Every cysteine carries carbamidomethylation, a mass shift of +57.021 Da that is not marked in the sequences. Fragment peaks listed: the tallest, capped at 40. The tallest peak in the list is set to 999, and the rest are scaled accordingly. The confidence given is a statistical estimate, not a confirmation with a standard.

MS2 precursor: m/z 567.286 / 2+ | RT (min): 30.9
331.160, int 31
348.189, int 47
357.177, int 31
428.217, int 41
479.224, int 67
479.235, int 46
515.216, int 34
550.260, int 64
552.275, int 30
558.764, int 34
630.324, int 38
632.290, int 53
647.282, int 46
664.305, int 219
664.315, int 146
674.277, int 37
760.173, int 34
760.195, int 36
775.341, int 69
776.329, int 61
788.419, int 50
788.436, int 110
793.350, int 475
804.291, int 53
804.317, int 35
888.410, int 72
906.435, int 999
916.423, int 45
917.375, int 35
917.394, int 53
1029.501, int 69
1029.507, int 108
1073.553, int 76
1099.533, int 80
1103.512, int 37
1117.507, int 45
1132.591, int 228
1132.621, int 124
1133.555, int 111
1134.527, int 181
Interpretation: NIIENAMNSK [99%]
Elemental formula: C46H80N14O17S
Calculated mass: 1132.5547 Da
Explained intensity: 56%
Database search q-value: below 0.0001
Precursor neutral mass: 1132.557 Da
Order taken from the database: N1-I2, N8-K10
Fragment annotation: 348.189 y_3, 479.224 y_4, 550.260 y_5, 664.305 y_6, 793.350 y_7, 906.435 y_8, 331.160 y_3-NH3, 647.282 y_6-NH3, 775.341 y_7-H2O, 776.329 y_7-NH3, 888.410 y_8-H2O, 558.764 precursor-NH3(2+), 1133.555 precursor, 357.177 internal IEN

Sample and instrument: The sample material stems from Chryseobacterium nematophagum. The sample: material: culture supernatant (secreted proteins); time: overnight culture; extract: TCA precipitation. The protease here was trypsin. Instrument of acquisition: timsTOF HT.